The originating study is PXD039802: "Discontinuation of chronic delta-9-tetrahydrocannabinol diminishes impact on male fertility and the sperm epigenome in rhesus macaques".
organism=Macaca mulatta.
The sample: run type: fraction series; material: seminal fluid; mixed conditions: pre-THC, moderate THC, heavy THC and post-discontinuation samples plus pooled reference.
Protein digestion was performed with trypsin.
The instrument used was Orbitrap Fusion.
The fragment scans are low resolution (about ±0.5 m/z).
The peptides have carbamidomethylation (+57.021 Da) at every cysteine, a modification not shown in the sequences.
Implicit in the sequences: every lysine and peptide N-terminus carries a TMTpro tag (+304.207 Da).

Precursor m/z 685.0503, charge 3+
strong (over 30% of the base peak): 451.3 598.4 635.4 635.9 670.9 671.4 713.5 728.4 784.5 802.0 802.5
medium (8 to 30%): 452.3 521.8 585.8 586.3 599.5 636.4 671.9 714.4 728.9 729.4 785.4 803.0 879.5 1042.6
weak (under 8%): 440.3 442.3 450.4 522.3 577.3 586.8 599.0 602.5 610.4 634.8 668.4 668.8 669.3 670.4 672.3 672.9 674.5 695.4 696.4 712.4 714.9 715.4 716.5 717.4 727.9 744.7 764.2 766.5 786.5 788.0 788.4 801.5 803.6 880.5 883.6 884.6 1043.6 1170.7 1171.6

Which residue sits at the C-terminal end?
Lysine [K].

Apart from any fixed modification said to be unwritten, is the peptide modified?
The answer is no.

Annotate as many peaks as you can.
* 451.3 = y1
* 598.4 = y2
* 713.5 = y3
* 784.5 = y4
* 883.6 = y5
* 442.3 = y5^2
* 602.5 = b3
* 716.5 = b4
* 879.5 = b5
* 1042.6 = b6
* 521.8 = b6^2
* 1170.7 = b7
* 585.8 = b7^2
* 635.4 = b8^2
* 670.9 = b9^2
* 728.4 = b10^2
* 802.0 = b11^2
* 695.4 = y3-18
* 766.5 = y4-18
* 452.3 = y1 13C
* 714.4 = y3 13C
* 785.4 = y4 13C
* 880.5 = b5 13C
* 884.6 = y5 13C
* 1043.6 = b6 13C
* 1171.6 = b7 13C

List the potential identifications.
- PSINYYQVADFK (99%)

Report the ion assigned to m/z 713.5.
m/z 713.5 is labelled y3, which refers to the last 3 residues (DFK), charge 1+.

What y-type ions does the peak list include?
y1, y2, y3, y4 and y5.

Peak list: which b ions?
b3, b4, b5, b6, b7, b8, b9, b10 and b11.